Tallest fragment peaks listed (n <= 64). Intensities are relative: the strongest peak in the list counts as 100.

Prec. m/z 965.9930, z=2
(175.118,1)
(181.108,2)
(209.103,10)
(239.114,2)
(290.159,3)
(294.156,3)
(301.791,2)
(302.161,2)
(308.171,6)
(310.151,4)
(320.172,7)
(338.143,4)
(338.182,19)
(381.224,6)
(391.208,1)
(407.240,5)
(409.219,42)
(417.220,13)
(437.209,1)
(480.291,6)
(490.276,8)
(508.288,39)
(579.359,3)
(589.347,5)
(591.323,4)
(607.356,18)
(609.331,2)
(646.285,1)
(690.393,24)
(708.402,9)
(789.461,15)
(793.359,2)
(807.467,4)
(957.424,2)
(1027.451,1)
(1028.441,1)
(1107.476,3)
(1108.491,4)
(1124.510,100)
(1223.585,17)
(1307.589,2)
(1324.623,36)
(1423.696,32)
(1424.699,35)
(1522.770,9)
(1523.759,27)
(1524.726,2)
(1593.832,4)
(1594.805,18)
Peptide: VTHAVVTVPAYFNDNQR (very high)
Mods: none; Elemental formula: C86H131N25O26; Theoretical neutral mass: 1929.9697 Da; Matched intensity: 86%; Cleavages seen: 11 of 16; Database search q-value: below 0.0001; Protein: Endoplasmic reticulum chaperone BiP (SMACR_06157, A0A8S8ZYZ2); Residues: 175-191; Organism: Sordaria macrospora; Measured neutral mass: 1929.971 Da; Order taken from the database: V1-H3, A10-Y11, N13-D14, N15-Q16
Peak identities: 175.118 (y1) | 417.220 (y3) | 646.285 (y5) | 793.359 (y6) | 1027.451 (y8) | 1124.510 (y9) | 1223.585 (y10) | 1324.623 (y11) | 1423.696 (y12) | 1522.770 (y13) | 338.182 (b3) | 409.219 (b4) | 508.288 (b5) | 607.356 (b6) | 708.402 (b7) | 807.467 (b8) | 1107.476 (y9-NH3) | 1307.589 (y11-NH3) | 320.172 (b3-H2O) | 391.208 (b4-H2O) | 490.276 (b5-H2O) | 589.347 (b6-H2O) | 690.393 (b7-H2O) | 789.461 (b8-H2O) | 381.224 (a4) | 480.291 (a5) | 579.359 (a6) | 181.108 (internal HA-CO) | 209.103 (internal HA) | 239.114 (internal TH) | 308.171 (internal HAV) | 310.151 (internal THA) | 407.240 (internal HAVV) | 1424.699 (y12 isotope)

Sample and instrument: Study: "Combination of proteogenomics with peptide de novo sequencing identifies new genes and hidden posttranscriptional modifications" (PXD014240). This sample is of Sordaria macrospora origin. Experimental condition: strain: R19027 (wild type); genotype: wild type; genome: PRJNA391581; material: mycelium; time: 7 days; medium: BMM liquid medium; method: trypsin digestion, pH 8. The protease used was trypsin.